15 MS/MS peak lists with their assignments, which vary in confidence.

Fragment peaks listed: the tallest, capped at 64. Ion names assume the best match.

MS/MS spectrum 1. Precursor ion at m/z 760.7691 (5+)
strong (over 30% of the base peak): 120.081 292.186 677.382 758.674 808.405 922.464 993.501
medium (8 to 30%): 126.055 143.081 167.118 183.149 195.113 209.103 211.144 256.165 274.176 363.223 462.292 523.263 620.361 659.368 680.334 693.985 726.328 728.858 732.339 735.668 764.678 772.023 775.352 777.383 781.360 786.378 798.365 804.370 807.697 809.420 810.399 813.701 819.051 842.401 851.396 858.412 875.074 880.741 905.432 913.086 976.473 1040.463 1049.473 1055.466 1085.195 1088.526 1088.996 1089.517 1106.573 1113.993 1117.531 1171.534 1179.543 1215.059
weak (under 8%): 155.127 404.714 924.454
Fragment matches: nothing assigned
Peptide: none found

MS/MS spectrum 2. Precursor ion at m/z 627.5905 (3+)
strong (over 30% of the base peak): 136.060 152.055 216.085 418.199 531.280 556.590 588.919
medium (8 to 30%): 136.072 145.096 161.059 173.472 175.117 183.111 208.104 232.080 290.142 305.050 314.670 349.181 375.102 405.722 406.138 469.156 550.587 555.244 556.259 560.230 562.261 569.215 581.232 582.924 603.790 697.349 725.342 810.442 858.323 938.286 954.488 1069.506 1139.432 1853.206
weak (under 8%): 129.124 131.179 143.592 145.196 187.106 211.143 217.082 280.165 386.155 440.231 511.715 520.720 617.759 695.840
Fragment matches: {"175.117": "y1+", "290.142": "y2+", "418.199": "y3+", "531.280": "y4+", "314.670": "y5++", "697.349": "y6-H3PO4+", "349.181": "y6-H3PO4++", "810.442": "y7-H3PO4+", "405.722": "y7-H3PO4++", "954.488": "y9-H3PO4+", "1069.506": "y10-H3PO4+", "603.790": "y11-H3PO4++", "208.104": "b2-H2O+", "375.102": "b3-H2O+", "406.138": "b7-H2O++", "581.232": "PSHDGS internal"}
Peptide: QPS[Phospho]PSHDGSLS[Phospho]PLQDR
Match probability: 0.95
Next best: nothing close

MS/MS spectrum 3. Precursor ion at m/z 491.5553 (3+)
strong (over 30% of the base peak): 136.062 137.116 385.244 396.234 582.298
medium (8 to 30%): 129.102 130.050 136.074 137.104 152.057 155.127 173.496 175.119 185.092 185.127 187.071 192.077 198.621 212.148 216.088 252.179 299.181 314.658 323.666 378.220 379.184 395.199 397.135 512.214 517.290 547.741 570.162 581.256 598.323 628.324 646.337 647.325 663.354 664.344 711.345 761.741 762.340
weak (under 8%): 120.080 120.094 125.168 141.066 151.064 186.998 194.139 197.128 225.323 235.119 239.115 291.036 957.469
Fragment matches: {"155.127": "y1+", "212.148": "y2+", "299.181": "y3+", "396.234": "y4+", "198.621": "y4++", "582.298": "y6+", "711.345": "y7+", "137.116": "y1-H2O+", "194.139": "y2-H2O+", "378.220": "y4-H2O+", "664.344": "b6-H3PO4+"}
Peptide: K[Label:13C(6)15N(2)]LTS[Phospho]DEEGEPSGK[Label:13C(6)15N(2)]
Match probability: 0.75
Next best: K[Label:13C(6)15N(2)]LT[Phospho]SDEEGEPSGK[Label:13C(6)15N(2)] (0.25)
Positional isomers that this scan does not fully resolve.

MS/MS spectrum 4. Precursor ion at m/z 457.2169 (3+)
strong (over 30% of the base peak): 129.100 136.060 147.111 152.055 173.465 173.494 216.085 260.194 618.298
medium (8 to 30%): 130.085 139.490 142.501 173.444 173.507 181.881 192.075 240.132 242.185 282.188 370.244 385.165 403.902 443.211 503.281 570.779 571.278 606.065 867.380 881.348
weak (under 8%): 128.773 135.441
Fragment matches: {"147.111": "y1+", "260.194": "y2+", "503.281": "y4+", "618.298": "y5+", "242.185": "b2+", "370.244": "b3+", "867.380": "b7+", "129.100": "y1-H2O+", "130.085": "y1-NH3+"}
Peptide: IKQSS[Phospho]QDNELK
Match probability: 0.55
Next best: IKQS[Phospho]SQDNELK (0.45)
Positional isomers that this scan does not fully resolve.

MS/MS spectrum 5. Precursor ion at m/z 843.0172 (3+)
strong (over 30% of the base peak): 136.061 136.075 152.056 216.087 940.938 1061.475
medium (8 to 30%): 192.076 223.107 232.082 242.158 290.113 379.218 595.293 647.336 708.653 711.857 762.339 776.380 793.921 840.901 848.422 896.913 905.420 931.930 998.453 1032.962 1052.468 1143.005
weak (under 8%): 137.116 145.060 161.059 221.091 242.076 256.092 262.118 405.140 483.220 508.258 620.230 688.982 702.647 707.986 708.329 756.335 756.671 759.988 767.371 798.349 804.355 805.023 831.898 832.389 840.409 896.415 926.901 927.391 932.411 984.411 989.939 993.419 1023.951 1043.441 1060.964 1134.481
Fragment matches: {"242.158": "y2+", "379.218": "y3+", "508.258": "y4+", "595.293": "y5+", "647.336": "y10++", "711.857": "y11++", "776.380": "y12++", "840.901": "y13++", "905.420": "y14++", "940.938": "y15++", "998.453": "y16++", "145.060": "b2+", "137.116": "y1-H2O+", "767.371": "y12-H2O++", "831.898": "y13-H2O++", "832.389": "y13-NH3++", "896.415": "y14-H2O++", "896.913": "y14-NH3++", "931.930": "y15-H2O++", "989.939": "y16-NH3++", "1032.962": "y17-H3PO4++", "1061.475": "y18-H3PO4++", "1143.005": "y19-H3PO4++", "290.113": "b3-H2O+", "620.230": "b7-H3PO4+", "221.091": "YG internal", "136.075": "immonium Y"}
Peptide: GSYGS[Phospho]DAEEEEYR[Label:13C(6)15N(4)]QQLSEHSK[Label:13C(6)15N(2)]
Match probability: 0.99
Next best: nothing close

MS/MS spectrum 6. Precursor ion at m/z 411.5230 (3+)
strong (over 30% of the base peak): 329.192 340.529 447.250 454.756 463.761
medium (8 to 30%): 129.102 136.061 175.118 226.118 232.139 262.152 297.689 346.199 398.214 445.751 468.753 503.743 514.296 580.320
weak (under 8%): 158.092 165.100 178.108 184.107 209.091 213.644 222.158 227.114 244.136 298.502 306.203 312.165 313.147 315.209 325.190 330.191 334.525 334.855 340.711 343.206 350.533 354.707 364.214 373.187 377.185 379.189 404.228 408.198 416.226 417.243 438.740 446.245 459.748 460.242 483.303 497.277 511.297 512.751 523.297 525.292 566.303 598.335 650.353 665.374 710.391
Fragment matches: {"175.118": "y1+", "232.139": "y2+", "329.192": "y3+", "165.100": "y3++", "158.092": "y1-NH3+", "312.165": "y3-NH3+", "398.214": "y4-H3PO4+", "497.277": "y5-H3PO4+", "460.242": "y8-H3PO4++", "503.743": "y9-H3PO4++", "178.108": "b3-NH3++", "343.206": "SRV internal", "330.191": "y3+ M+1"}
Peptide: KSRVS[Phospho]VS[Phospho]PGR
Match probability: 0.60
Next best: KS[Phospho]RVSVS[Phospho]PGR (0.35)
Positional isomers that this scan does not fully resolve.

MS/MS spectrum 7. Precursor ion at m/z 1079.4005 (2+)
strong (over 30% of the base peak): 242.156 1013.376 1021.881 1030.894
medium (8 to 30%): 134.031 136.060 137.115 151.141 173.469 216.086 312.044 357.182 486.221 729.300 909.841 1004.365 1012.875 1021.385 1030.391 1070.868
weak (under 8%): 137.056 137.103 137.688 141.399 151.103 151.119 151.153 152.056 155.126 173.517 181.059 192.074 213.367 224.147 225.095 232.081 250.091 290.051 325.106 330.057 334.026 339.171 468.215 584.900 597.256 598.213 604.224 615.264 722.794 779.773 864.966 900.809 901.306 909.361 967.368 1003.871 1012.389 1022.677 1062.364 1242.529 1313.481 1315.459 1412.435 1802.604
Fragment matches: {"155.126": "y1+", "242.156": "y2+", "357.182": "y3+", "486.221": "y4+", "615.264": "y5+", "729.300": "y6+", "901.306": "b15++", "137.115": "y1-H2O+", "224.147": "y2-H2O+", "339.171": "y3-H2O+", "468.215": "y4-H2O+", "597.256": "y5-H2O+", "1242.529": "y10-H3PO4+", "722.794": "y12-H3PO4++", "909.361": "y16-H3PO4++", "225.095": "b2-H2O+", "598.213": "b6-H2O+", "967.368": "b9-NH3+", "1412.435": "b12-NH3+", "909.841": "b16-H3PO4++", "1030.391": "parent-H3PO4++", "1070.868": "parent-NH3++", "1030.894": "parent-H3PO4++ M+1"}
Peptide: QNGSNDSDR[Label:13C(6)15N(4)]YS[Phospho]DNEEDSK[Label:13C(6)15N(2)]
Match probability: 0.80
Next best: QNGSNDS[Phospho]DR[Label:13C(6)15N(4)]YSDNEEDSK[Label:13C(6)15N(2)] (0.20)
Positional isomers that this scan does not fully resolve.

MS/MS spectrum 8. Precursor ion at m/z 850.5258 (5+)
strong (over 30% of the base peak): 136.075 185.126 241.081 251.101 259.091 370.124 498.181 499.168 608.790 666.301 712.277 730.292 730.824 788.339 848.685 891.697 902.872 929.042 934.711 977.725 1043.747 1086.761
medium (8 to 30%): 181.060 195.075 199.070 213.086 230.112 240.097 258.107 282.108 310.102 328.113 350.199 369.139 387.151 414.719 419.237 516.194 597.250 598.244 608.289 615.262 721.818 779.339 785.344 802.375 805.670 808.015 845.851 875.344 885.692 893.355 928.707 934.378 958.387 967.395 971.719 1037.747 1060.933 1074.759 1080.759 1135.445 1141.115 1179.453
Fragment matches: {"185.126": "y1+", "419.237": "y3+", "350.199": "y5++", "414.719": "y6++", "608.790": "y9++", "666.301": "y10++", "730.824": "y11++", "788.339": "y12++", "845.851": "y13++", "902.872": "y14++", "967.395": "y15++", "805.670": "y19+++", "848.685": "y20+++", "891.697": "y21+++", "934.711": "y22+++", "977.725": "y23+++", "258.107": "b2+", "387.151": "b3+", "516.194": "b4+", "615.262": "b5+", "730.292": "b6+", "893.355": "b7+", "721.818": "y11-H2O++", "779.339": "y12-H2O++", "958.387": "y15-H2O++", "240.097": "b2-H2O+", "241.081": "b2-NH3+", "369.139": "b3-H2O+", "370.124": "b3-NH3+", "498.181": "b4-H2O+", "499.168": "b4-NH3+", "597.250": "b5-H2O+", "712.277": "b6-H2O+", "875.344": "b7-H2O+", "230.112": "a2+", "259.091": "EE internal", "136.075": "immonium Y", "598.244": "b5-H2O+ M+1"}
Peptide: QEEEVDYES[Phospho]EEEEER[Label:13C(6)15N(4)]EGEENDDEDMQEER[Label:13C(6)15N(4)]NPHR[Label:13C(6)15N(4)]
Match probability: 0.99
Next best: nothing close

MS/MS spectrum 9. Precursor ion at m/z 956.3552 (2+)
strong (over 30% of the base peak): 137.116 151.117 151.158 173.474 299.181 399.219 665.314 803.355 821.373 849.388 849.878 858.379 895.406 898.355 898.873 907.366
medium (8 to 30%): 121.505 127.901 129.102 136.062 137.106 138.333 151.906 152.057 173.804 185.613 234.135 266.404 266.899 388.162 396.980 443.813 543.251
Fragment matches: nothing assigned
Peptide: unidentified

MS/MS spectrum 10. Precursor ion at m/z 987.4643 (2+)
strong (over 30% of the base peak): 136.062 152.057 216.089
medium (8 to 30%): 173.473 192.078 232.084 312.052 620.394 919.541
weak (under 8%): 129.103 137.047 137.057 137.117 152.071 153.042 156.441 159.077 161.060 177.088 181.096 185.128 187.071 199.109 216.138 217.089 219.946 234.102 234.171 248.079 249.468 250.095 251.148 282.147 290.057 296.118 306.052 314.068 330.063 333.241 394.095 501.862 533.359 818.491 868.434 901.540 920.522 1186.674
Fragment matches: nothing assigned
Peptide: unassigned

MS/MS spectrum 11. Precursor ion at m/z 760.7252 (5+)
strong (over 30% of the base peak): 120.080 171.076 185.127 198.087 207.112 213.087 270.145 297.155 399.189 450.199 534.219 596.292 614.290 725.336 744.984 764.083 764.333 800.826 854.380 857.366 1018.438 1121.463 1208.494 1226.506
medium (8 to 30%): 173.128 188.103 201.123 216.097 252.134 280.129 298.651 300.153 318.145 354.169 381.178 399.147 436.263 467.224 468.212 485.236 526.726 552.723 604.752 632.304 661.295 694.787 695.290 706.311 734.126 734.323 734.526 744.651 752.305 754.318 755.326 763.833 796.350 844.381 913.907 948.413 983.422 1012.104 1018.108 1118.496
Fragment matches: nothing assigned
Peptide: no peptide assigned

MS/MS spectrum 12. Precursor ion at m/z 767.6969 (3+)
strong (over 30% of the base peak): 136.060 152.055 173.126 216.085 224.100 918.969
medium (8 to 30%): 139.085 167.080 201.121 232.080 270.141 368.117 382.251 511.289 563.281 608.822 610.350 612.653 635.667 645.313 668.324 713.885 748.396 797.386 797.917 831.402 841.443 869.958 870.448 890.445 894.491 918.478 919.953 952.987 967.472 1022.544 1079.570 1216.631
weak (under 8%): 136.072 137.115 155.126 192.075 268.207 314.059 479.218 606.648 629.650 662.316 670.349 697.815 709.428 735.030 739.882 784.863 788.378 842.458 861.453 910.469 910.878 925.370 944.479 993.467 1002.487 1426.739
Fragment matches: {"155.126": "y1+", "268.207": "y2+", "382.251": "y3+", "511.289": "y4+", "610.350": "y5+", "709.428": "y6+", "894.491": "y8+", "1022.544": "y9+", "1079.570": "y10+", "1216.631": "y11+", "608.822": "y11++", "1426.739": "y13+", "713.885": "y13++", "797.386": "y14++", "890.445": "y16++", "918.969": "y17++", "967.472": "y18++", "645.313": "y18+++", "201.121": "b2+", "368.117": "b3+", "137.115": "y1-H2O+", "748.396": "y14-H3PO4++", "788.378": "y14-H2O++", "797.917": "y15-H3PO4++", "841.443": "y16-H3PO4++", "869.958": "y17-H3PO4++", "918.478": "y18-H3PO4++", "270.141": "b3-H3PO4+", "173.126": "a2+", "735.030": "parent-H3PO4+++", "870.448": "y17-H3PO4++ M+1"}
Peptide: TVS[Phospho]PGSVS[Phospho]PIHGQGQVVENLK[Label:13C(6)15N(2)]
Match probability: 0.95
Next best: nothing close

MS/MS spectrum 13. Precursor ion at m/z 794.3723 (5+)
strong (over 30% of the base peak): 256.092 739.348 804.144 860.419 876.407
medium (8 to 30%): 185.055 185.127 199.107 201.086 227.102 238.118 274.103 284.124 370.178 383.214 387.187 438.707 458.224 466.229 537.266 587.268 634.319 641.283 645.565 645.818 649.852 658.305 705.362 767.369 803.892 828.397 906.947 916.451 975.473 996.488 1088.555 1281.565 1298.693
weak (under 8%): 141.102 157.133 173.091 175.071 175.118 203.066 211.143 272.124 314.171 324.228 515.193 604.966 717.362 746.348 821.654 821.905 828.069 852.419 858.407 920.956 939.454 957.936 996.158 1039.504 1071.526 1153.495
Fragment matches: nothing assigned
Peptide: no confident match

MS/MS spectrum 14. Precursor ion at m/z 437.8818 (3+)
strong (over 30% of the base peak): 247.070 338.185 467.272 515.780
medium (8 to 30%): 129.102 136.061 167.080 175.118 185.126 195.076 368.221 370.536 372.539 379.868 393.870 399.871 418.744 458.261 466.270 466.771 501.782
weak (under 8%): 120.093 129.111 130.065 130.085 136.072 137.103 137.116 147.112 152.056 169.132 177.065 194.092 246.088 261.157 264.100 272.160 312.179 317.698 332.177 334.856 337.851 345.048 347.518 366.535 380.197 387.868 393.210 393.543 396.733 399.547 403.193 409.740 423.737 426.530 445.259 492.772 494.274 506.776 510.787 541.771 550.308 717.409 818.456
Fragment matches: {"185.126": "y1+", "272.160": "y2+", "317.698": "y5++", "368.221": "y6++", "418.744": "y7++", "467.272": "y8++", "399.871": "y10+++", "409.740": "y7-H2O++", "458.261": "y8-H2O++", "501.782": "y9-H3PO4++", "550.308": "y10-H3PO4++", "194.092": "b2-H2O+", "195.076": "b2-NH3+", "466.270": "PTTR[Label:13C(6)15N(4)] internal"}
Peptide: NPS[Phospho]PTTR[Label:13C(6)15N(4)]PVSR[Label:13C(6)15N(4)]
Match probability: 0.98
Next best: nothing close

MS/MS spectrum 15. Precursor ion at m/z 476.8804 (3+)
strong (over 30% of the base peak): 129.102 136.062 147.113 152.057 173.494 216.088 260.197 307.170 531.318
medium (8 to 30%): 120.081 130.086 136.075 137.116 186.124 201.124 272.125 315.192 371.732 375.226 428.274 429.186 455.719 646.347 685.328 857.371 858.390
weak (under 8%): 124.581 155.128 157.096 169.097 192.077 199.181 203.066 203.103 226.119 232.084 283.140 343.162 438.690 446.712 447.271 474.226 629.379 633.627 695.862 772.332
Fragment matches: {"147.113": "y1+", "260.197": "y2+", "375.226": "y3+", "531.318": "y5+", "646.347": "y6+", "186.124": "b2+", "129.102": "y1-H2O+", "130.086": "y1-NH3+", "169.097": "b2-NH3+", "283.140": "b3-H2O+", "685.328": "b7-H3PO4+", "343.162": "b7-H3PO4++", "857.371": "b9-H3PO4+", "429.186": "b9-H3PO4++", "272.125": "DGV internal"}
Peptide: GKDSLS[Phospho]DDGVDLK
Match probability: 0.60
Next best: GKDS[Phospho]LSDDGVDLK (0.40)
Positional isomers that this scan does not fully resolve.

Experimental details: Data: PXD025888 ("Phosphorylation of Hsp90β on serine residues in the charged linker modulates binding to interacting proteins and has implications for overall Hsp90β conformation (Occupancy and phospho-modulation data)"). The sample was obtained from Homo sapiens. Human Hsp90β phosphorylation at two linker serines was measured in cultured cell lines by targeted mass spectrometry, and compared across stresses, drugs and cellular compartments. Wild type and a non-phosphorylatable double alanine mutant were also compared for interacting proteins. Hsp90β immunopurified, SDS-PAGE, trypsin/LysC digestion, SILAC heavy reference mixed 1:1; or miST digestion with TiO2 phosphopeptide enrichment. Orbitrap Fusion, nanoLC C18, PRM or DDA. Acquisition was done on Orbitrap Fusion.